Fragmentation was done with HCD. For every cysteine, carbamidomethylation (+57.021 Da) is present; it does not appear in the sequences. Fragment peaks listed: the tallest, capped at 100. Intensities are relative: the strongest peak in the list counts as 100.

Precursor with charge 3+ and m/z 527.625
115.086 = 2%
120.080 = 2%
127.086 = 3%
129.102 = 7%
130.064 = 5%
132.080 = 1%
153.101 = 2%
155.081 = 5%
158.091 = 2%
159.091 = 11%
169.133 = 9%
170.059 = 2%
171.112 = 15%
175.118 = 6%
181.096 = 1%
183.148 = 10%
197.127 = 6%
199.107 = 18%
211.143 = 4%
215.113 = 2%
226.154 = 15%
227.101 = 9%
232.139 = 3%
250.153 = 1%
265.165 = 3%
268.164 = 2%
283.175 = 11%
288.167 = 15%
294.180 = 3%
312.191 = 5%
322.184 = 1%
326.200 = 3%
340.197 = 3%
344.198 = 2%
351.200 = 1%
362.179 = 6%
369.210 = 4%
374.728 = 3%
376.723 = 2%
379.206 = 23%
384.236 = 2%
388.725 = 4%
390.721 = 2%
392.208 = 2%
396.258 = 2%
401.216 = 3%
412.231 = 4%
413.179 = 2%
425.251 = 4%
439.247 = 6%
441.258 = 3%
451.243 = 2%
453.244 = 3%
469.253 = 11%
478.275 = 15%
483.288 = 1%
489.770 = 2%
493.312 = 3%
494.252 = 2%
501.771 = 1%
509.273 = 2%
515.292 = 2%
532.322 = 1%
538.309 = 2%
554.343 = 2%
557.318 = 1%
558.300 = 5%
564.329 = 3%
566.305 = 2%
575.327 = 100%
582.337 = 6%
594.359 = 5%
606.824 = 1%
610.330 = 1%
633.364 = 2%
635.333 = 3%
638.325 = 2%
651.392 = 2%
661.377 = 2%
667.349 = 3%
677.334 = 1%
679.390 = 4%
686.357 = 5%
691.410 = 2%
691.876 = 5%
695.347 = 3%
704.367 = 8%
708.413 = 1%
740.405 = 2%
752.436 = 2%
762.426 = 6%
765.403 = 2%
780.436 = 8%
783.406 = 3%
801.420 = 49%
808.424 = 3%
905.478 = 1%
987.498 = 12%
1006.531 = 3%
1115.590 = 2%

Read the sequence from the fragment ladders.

Charge 3+ and m/z 527.625 put the neutral mass of the precursor at 1579.853 Da.

y-ion series, C-terminus onward, starting at 19.018 (water plus a proton):
y1 175.118: +156.100 = R
y2 232.139: +57.021 = G
y3 379.206: +147.067 = F
y4 478.275: +99.069 = V
y5 575.327: +97.052 = P
y6 704.367: +129.040 = E
y7 801.420: +97.053 = P
y8 987.498: +186.078 = W
y9 1115.590: +128.092 = K
Step from the final y ion to the whole peptide (MH+): 465.27 = an open gap

With a proton (1.007) as the starting point, the b ladder from the N-terminus reads:
b2 199.107: +198.100 = possibly P + T (order not shown)
b3 312.191: +113.084 = L/I
b4 369.210: +57.019 = G
b6 594.359: +225.149 = possibly K + P (order not shown)
b7 780.436: +186.077 = W
b9 1006.531: +226.095 = possibly E + P (order not shown)

The complement of y 1115.590 lies 97.07 from b 369.210: P

What the steps support is [gap 198.100]LGPKWPEPVFGR; they leave the rest open. Mass does not tell L from I, so L stands for either.

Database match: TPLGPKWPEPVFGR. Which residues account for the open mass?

198.100: TP, 198.100 by calculation
Calculated mass 1579.851 Da; observed 1579.853 Da.

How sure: high
Peak identities: 175.118 y1, 232.139 y2, 379.206 y3, 478.275 y4, 575.327 y5, 288.167 y5²⁺, 704.367 y6, 801.420 y7, 401.216 y7²⁺, 987.498 y8, 494.252 y8²⁺, 1115.590 y9, 558.300 y9²⁺, 606.824 y10²⁺, 635.333 y11²⁺, 691.876 y12²⁺, 740.405 y13²⁺, 199.107 b2, 312.191 b3, 369.210 b4, 594.359 b6, 780.436 b7, 390.721 b7²⁺, 439.247 b8²⁺, 1006.531 b9, 158.091 y1-NH3, 215.113 y2-NH3, 362.179 y3-NH3, 686.357 y6-H2O, 783.406 y7-H2O, 392.208 y7-H2O²⁺, 181.096 b2-H2O, 294.180 b3-H2O, 351.200 b4-H2O, 762.426 b7-H2O, 171.112 a2, 752.436 a7, 127.086 internal GP-CO, 155.081 internal GP, 169.133 internal PV-CO, 183.148 internal PL-CO, 197.127 internal PV, 211.143 internal PL, 226.154 internal PK, 227.101 internal PE, 268.164 internal PLG, 283.175 internal GPK, 396.258 internal LGPK, 412.231 internal PKW, 413.179 internal WPE, 469.253 internal GPKW, 493.312 internal PLGPK, 638.325 internal PKWPE, 679.390 internal PLGPKW, 120.080 immonium F, 159.091 immonium W